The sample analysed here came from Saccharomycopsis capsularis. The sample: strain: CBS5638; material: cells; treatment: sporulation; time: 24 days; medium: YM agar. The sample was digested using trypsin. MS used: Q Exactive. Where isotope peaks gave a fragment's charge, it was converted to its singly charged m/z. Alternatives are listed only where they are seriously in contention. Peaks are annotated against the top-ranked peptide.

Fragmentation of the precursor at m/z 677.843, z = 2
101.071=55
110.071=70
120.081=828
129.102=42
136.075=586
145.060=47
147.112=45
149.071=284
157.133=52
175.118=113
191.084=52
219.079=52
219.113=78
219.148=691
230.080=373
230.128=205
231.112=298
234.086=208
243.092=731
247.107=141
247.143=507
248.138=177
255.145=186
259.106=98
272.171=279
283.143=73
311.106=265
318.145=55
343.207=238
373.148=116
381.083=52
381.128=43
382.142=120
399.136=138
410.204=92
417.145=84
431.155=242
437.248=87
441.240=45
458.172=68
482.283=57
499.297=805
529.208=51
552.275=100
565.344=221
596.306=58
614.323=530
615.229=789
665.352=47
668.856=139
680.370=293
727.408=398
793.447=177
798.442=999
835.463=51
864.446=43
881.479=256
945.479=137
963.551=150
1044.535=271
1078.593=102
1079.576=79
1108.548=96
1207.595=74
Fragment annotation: 175.12 [y1 +R], 272.17 [y2 +P], 343.21 [y3 +A], 499.30 [y5 +GV], 614.32 [y6 +D], 727.41 [y7 +I], 798.44 [y8 +A], 945.48 [y9 +M[Oxidation]], 1108.55 [y10 +Y], 247.14 [b2 +VF], 410.20 [b3 +Y], 255.15 [y2-NH3], 881.48 [y9-CH4SO], 219.15 [a2], 191.08 [internal M[Oxidation]A-CO], 219.08 [internal M[Oxidation]A], 311.11 [internal YM[Oxidation]], 382.14 [internal YM[Oxidation]A], 458.17 [internal FYM[Oxidation]], 529.21 [internal FYM[Oxidation]A], 120.08 [immonium F], 136.08 [immonium Y]
Candidate peptides: {"VFYM[Oxidation]AIDGVAPR": "near certain"}
Intensity explained: 53% | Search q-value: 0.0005 | Source protein: 5'-3' exoribonuclease 1 (DASC09_040600, A0AAV5QQC8) | Observed mass: 1353.671 Da